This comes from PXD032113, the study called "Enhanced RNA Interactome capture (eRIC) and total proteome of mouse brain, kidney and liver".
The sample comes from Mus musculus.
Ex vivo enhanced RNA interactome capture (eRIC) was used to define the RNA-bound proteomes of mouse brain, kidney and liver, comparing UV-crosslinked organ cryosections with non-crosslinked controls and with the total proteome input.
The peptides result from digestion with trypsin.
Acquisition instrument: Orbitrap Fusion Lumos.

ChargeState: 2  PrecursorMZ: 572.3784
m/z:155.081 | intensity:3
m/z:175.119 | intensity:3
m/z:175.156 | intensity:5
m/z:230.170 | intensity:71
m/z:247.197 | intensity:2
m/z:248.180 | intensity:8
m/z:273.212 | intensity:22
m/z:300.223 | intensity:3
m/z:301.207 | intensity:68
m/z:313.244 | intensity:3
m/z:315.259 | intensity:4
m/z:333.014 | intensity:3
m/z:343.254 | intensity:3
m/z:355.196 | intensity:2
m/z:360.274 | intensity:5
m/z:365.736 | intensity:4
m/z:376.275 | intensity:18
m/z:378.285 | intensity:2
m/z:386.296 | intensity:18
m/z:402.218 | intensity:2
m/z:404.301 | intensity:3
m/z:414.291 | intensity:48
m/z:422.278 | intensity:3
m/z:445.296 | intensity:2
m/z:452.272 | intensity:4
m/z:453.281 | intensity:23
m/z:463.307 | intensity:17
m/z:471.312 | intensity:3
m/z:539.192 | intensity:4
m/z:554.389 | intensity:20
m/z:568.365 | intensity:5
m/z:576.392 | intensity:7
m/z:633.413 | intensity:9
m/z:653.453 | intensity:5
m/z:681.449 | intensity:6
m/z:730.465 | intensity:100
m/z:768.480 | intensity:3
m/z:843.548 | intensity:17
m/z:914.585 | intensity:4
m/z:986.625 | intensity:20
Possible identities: {"[TMT6plex]-ALPGLSK[TMT6plex]": "high, 99%"}
Mods: a TMT 6/10/11-plex tag on the N-terminus and a TMT 6/10/11-plex tag on K7; Molecular formula: C47[13C]8H96N10[15N]2O13; Theoretical neutral mass: 1142.7429 Da; Precursor error: -0.6 ppm; Intensity explained: 78%; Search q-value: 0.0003; Protein's organism: Mus musculus; Observed mass: 1142.742 Da; Order not shown by the fragments: none
Fragment ions:
* 155.08 = internal PG
* 230.17 = intact tag
* 273.21 = a1
* 301.21 = b1
* 355.20 = internal PGLS
* 365.74 = y5++
* 376.28 = y1
* 386.30 = a2
* 414.29 = b2
* 422.28 = y6++
* 445.30 = y2-H2O
* 463.31 = y2
* 568.37 = b4
* 576.39 = y3
* 633.41 = y4
* 653.45 = a5
* 681.45 = b5
* 730.47 = y5
* 768.48 = b6
* 843.55 = y6